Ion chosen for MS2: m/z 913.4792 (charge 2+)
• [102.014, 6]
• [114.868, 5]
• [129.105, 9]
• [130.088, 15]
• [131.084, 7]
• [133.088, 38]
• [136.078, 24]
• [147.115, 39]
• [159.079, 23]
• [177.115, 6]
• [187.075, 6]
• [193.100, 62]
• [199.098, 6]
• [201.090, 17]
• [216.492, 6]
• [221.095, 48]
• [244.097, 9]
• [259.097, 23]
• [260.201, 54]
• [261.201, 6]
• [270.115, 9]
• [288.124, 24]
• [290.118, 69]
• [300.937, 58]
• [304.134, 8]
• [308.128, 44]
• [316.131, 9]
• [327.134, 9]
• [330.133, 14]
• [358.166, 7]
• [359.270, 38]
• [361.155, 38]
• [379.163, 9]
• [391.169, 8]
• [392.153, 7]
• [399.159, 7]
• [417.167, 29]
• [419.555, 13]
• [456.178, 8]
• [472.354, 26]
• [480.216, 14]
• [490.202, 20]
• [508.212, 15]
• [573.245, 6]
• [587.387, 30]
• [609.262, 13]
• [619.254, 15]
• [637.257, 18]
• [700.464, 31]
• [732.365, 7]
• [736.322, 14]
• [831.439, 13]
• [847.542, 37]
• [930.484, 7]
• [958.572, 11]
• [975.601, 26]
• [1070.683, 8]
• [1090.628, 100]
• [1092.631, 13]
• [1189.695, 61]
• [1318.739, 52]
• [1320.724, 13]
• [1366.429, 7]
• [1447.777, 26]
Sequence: GYSAEEVDQFLDLVIK
Est. probability: 99%
Mods: none; Calculated mass: 1824.9145 Da; Intensity explained: 80%; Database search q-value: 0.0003; Protein: Cell division protein (gpsB, A0A1D2KLB5); Location: 24-39; Species: Brochothrix thermosphacta; Observed mass: 1824.944 Da; Order taken from the database: G1-Y2
Peak identities: 147.115 -> y1+, 260.201 -> y2+, 359.270 -> y3+, 472.354 -> y4+, 587.387 -> y5+, 700.464 -> y6+, 847.542 -> y7+, 975.601 -> y8+, 1090.628 -> y9+, 1189.695 -> y10+, 1318.739 -> y11+, 1447.777 -> y12+, 221.095 -> b2+, 308.128 -> b3+, 379.163 -> b4+, 508.212 -> b5+, 637.257 -> b6+, 736.322 -> b7+, 129.105 -> y1-H2O+, 130.088 -> y1-NH3+, 958.572 -> y8-NH3+, 290.118 -> b3-H2O+, 361.155 -> b4-H2O+, 490.202 -> b5-H2O+, 619.254 -> b6-H2O+, 193.100 -> a2+, 480.216 -> a5+, 609.262 -> a6+, 131.084 -> SA-CO internal, 159.079 -> SA internal, 201.090 -> AE internal, 244.097 -> DQ internal, 259.097 -> EE internal, 288.124 -> SAE internal, 330.133 -> AEE internal, 358.166 -> EEV internal, 391.169 -> DQF internal, 417.167 -> SAEE internal, 136.078 -> imm(Y)

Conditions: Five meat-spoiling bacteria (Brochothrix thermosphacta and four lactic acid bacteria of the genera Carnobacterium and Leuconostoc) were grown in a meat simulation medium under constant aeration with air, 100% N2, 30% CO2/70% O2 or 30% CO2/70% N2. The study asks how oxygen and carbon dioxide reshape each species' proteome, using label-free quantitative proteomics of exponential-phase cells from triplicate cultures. Sample details: material: bacterial cells; medium: meat simulation medium; time: exponential growth phase. Digested with trypsin. How were the spectra acquired? On Q Exactive HF-X, using HCD.